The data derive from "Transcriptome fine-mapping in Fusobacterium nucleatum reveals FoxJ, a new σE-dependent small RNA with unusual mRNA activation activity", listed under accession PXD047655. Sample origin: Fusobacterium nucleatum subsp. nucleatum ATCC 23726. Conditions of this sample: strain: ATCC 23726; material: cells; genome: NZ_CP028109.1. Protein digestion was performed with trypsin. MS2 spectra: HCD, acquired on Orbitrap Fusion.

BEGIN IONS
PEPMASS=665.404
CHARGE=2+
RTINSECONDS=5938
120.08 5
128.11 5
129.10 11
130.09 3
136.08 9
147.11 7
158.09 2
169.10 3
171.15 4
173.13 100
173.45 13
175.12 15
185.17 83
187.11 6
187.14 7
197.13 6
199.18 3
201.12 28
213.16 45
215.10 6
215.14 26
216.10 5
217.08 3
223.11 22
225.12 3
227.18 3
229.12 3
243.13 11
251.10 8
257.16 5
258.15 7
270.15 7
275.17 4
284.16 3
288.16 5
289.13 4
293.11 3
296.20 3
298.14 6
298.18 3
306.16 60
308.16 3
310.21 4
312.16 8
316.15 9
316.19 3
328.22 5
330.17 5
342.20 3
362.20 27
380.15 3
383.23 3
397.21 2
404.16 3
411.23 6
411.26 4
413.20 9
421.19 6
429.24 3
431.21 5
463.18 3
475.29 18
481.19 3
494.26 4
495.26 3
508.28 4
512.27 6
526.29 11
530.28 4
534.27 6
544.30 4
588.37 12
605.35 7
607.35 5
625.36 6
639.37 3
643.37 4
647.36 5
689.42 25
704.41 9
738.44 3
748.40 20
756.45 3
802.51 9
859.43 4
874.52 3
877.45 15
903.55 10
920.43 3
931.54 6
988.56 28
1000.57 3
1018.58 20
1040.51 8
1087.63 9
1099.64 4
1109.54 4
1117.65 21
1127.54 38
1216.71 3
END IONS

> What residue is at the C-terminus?
Lysine, written K.

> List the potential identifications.
LVVDTITLLSQK 99%

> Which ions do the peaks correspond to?
| m/z | ion |
|---|---|
| 185.17 | a2 |
| 213.16 | b2 |
| 362.20 | y3 |
| 689.42 | y6 |
| 1117.65 | y10 |
| 1018.58 | y9 |
| 475.29 | y4 |
| 588.37 | y5 |
| 129.10 | y1-H2O |
| 903.55 | y8 |
| 316.15 | internal VDT |
| 802.51 | y7 |
| 312.16 | internal DTI-H2O |
| 258.15 | y2-NH3 |
| 147.11 | y1 |
| 298.14 | internal VDT-H2O |
| 257.16 | y2-H2O |
| 330.17 | internal DTI |
| 431.21 | internal DTIT |
| 328.22 | internal ITL |
| 310.21 | internal ITL-H2O |
| 275.17 | y2 |
| 1099.64 | y10-H2O |
| 130.09 | y1-NH3 |
| 1000.57 | y9-H2O |
| 1216.71 | y11 |
| 316.19 | internal TIT |
| 298.18 | internal TIT-H2O |
| 429.24 | internal VDTI |
Probable second peptide in the scan: TVSYETLLDMR, charge 2, m/z 664.33; its peaks: y1 175.12, b2 201.12, b3 288.16, y2 306.16, y3 421.19, y4 534.27, y5 647.36, y6 748.40, y7 877.45, y8 1040.51, y9 1127.54